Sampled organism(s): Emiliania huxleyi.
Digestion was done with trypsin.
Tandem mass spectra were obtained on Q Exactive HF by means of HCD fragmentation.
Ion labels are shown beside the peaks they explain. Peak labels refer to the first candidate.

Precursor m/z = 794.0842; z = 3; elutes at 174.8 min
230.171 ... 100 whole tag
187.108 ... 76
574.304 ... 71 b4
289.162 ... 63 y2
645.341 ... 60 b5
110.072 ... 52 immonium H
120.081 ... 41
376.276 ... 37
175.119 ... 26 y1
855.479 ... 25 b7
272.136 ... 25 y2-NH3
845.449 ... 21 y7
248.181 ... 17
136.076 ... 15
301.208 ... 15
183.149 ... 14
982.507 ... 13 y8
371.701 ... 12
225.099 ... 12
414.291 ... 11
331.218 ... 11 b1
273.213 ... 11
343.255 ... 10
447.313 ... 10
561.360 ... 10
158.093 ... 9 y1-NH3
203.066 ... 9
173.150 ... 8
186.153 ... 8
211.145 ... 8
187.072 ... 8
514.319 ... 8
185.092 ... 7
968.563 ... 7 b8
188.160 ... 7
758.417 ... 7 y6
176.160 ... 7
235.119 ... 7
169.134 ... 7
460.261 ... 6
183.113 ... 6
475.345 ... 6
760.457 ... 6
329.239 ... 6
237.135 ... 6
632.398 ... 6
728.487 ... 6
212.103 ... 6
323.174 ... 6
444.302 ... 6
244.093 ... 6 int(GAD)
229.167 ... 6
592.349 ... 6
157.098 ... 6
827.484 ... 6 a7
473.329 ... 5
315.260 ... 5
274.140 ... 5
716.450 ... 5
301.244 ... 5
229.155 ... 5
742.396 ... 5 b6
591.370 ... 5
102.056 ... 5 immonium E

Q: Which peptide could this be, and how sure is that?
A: (+229.16)-TGADAPLISDEVHSIIQDNR
Certainty: 0.99